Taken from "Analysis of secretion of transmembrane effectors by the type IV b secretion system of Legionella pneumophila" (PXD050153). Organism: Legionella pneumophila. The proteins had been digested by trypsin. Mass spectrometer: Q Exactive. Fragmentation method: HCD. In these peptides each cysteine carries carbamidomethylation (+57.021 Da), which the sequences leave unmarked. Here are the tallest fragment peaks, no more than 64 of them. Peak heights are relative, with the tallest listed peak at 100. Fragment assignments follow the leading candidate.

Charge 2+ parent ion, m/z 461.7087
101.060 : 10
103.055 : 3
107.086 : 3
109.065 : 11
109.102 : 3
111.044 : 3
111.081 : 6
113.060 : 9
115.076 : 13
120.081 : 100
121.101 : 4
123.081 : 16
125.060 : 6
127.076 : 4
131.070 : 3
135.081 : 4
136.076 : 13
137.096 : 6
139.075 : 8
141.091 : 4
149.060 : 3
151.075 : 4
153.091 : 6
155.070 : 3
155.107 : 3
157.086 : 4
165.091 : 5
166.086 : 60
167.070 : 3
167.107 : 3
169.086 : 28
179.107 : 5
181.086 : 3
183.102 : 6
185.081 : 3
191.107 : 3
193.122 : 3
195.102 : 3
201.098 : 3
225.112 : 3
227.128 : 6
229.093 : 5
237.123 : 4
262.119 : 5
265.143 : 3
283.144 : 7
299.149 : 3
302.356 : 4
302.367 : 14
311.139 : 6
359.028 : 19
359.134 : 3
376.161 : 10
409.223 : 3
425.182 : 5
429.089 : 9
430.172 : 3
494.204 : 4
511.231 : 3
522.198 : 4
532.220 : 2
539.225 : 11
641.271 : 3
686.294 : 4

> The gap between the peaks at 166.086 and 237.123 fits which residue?
The residue matching the gap of 71.037 is alanine (A), residue mass 71.037.

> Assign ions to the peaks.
{"y1 +F": 166.09, "y2 +A": 237.12, "b2 +YF": 311.14, "b3 +N": 425.18, "b4 +N": 539.23, "b5 +F": 686.29, "b4-NH3": 522.20, "a2": 283.14, "a4": 511.23, "internal-NN-CO": 201.10, "internal-NN": 229.09, "internal-FN": 262.12, "internal-FNN": 376.16, "immonium F": 120.08, "immonium Y": 136.08}

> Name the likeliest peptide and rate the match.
{"YFNNFAF": "very likely, 95%"}

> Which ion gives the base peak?
m/z 120.081: immonium F, the immonium ion of phenylalanine.